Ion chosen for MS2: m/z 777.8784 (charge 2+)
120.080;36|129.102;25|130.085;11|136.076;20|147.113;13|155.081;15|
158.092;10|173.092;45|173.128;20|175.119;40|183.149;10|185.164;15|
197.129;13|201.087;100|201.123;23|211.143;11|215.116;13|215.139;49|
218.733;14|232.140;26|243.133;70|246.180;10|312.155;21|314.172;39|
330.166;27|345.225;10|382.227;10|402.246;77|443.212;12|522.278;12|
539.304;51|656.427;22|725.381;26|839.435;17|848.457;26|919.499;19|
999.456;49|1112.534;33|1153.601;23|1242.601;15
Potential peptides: {"AELELC(+57.02)NWHGLGR": "high"}
PTMs: carbamidomethylation on C6
Chemical formula: C67H103N21O20S
Error: +0.9 ppm
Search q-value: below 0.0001
Protein: Phosphoserine aminotransferase (serC, B4ET24)
Location: 22-34
Precursor neutral mass: 1553.742 Da
Residues whose order the peaks leave open: A1-E2, C6-N7
Explained peaks: y1-NH3 at 158.092; a2 at 173.092; y1 at 175.119; b2 at 201.087; y2-NH3 at 215.116; int(EL-CO) at 215.139; y2 at 232.140; int(EL) at 243.133; b3 at 314.172; y3 at 345.225; y4 at 402.246; b4 at 443.212; y5-NH3 at 522.278; y5 at 539.304; y6 at 725.381; y8 at 999.456; y9 at 1112.534

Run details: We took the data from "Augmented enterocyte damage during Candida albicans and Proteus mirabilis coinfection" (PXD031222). The study covers Candida albicans and Proteus mirabilis HI4320. Recorded for this sample: strain: HI4320; medium: KBM cell culture medium; treatment: none (unconditioned medium); time: 5 h. The protease used was trypsin. Spectra were acquired on Q Exactive HF.